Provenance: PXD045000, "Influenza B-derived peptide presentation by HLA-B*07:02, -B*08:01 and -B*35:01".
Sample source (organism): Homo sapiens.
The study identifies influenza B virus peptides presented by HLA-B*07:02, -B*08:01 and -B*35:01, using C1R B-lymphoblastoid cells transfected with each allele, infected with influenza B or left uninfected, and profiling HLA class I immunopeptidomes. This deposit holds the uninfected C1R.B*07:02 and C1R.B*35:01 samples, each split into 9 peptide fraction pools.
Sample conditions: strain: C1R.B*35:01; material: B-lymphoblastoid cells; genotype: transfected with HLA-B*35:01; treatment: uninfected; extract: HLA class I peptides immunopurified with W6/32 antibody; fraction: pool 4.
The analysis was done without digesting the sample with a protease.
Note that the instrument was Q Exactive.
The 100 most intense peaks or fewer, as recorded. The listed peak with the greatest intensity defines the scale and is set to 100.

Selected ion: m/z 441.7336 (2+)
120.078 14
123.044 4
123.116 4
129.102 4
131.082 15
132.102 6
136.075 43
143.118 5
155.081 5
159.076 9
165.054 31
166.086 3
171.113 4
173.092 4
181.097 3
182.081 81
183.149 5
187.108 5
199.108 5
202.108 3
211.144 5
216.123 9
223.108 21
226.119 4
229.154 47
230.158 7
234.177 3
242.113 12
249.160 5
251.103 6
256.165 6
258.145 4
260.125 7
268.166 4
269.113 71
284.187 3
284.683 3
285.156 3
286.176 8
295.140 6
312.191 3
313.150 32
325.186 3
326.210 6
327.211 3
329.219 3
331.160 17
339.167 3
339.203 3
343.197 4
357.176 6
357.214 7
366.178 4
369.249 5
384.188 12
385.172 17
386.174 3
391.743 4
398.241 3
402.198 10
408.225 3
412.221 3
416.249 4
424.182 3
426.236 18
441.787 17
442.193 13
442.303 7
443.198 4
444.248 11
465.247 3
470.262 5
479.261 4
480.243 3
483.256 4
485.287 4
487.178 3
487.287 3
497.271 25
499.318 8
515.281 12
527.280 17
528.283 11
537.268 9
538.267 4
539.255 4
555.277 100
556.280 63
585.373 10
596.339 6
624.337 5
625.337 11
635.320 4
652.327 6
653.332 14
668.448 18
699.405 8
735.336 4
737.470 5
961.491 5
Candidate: SATAIAVSY (prob. 99%)
Modified residues: none
Chemical formula: C39H63N9O14
Calculated mass: 881.4494 Da
Mass error: +3.6 ppm
Explained intensity: 37%
Bond coverage: 7 of 8
Protein: Teneurin-3 (TENM3, Q9P273)
Protein positions: 1404-1412
Organism: Homo sapiens
Precursor neutral mass: 881.453 Da
Order not fixed by the main ion series: S1-A2
Peak identities: 131.082 a2, 136.075 imm. Y, 159.076 b2, 182.081 y1, 242.113 b3-H2O, 251.103 y2-H2O, 256.165 AIA internal, 258.145 AVS internal, 260.125 b3, 268.166 TAI-H2O internal, 269.113 y2, 286.176 TAI internal, 313.150 b4-H2O, 331.160 b4, 357.214 ATAI internal, 416.249 a5, 426.236 b5-H2O, 444.248 b5, 487.287 a6, 497.271 b6-H2O, 515.281 b6, 596.339 b7-H2O
Likely also present: IPTGEGPPL [z=2] - 132.102 y1, 211.144 b2, 229.154 y2, 312.191 b3, 326.210 y3, 555.277 b6, 652.327 b7